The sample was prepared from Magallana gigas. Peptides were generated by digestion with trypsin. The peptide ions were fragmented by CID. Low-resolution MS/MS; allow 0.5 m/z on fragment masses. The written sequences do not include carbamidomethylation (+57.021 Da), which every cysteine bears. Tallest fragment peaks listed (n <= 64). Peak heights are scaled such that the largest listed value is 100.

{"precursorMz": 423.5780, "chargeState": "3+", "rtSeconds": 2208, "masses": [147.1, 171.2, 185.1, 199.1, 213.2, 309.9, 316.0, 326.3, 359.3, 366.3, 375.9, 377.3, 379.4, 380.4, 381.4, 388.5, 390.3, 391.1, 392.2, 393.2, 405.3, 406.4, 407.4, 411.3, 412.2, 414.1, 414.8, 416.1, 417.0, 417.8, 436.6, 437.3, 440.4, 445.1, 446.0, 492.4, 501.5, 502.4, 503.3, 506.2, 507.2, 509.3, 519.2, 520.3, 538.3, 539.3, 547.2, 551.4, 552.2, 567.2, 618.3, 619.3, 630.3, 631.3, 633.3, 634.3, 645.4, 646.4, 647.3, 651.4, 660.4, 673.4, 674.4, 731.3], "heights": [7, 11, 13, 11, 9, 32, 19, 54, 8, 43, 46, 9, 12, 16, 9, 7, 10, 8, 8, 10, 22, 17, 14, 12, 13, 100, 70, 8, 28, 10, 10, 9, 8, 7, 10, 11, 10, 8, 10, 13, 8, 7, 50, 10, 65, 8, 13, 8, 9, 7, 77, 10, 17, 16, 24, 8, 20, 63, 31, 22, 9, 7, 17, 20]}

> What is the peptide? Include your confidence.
{"KGAPAILVENEK": "very strong, 99%"}

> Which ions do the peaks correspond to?
618.3 -> y5; 538.3 -> b6; 326.3 -> b7 2+; 519.2 -> y4; 375.9 -> b8 2+; 366.3 -> y6 2+; 309.9 -> y5 2+; 651.4 -> b7; 731.3 -> y6; 390.3 -> y3; 619.3 -> y5 isotope; 213.2 -> b5 2+; 539.3 -> b6 isotope; 440.4 -> b9 2+; 147.1 -> y1